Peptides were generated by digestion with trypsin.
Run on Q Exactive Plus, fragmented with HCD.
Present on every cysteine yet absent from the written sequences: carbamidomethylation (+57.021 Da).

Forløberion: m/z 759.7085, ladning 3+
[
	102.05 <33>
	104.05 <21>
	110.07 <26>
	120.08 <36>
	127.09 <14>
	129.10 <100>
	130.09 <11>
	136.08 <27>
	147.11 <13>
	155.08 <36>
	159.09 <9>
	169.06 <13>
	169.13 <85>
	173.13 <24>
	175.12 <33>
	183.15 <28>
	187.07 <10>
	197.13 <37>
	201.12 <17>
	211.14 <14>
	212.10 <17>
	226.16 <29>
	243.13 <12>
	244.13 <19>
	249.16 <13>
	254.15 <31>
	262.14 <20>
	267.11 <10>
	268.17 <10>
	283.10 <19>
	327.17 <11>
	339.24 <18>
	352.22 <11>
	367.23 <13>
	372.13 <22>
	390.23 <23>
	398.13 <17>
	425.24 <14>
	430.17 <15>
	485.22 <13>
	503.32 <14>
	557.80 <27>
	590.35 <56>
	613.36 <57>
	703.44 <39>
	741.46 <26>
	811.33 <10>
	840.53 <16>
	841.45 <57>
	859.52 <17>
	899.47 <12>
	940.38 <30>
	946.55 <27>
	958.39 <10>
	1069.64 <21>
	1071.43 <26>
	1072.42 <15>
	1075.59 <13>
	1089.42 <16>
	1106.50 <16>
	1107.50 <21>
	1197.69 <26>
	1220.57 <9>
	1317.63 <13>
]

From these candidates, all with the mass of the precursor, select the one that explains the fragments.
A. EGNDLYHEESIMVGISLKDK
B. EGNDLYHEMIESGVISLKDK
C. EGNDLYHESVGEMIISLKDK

EGNDLYHEMIESGVISLKDK, choice B. Counting the matched b and y ions gives 10 for A, 13 for B and 9 for C.

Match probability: 99%
Assigned peaks:
ion	m/z
y1-H2O	129.10
y5	590.35
y6	703.44
a1	102.05
b8-H2O	940.38
y9	946.55
Imm-Y	136.08
b9-H2O	1071.43
Imm-H	110.07
y3	390.23
Imm-M	104.05
y2	262.14
y2-H2O	244.13
b3-H2O	283.10
b4-H2O	398.13
y8	859.52
b9	1089.42
b9-NH3	1072.42
internal-YHE	430.17
y4	503.32
b2-H2O	169.06
y1	147.11
y10	1075.59
y1-NH3	130.09
y6 2+	352.22
b8	958.39
b2	187.07
b7-H2O	811.33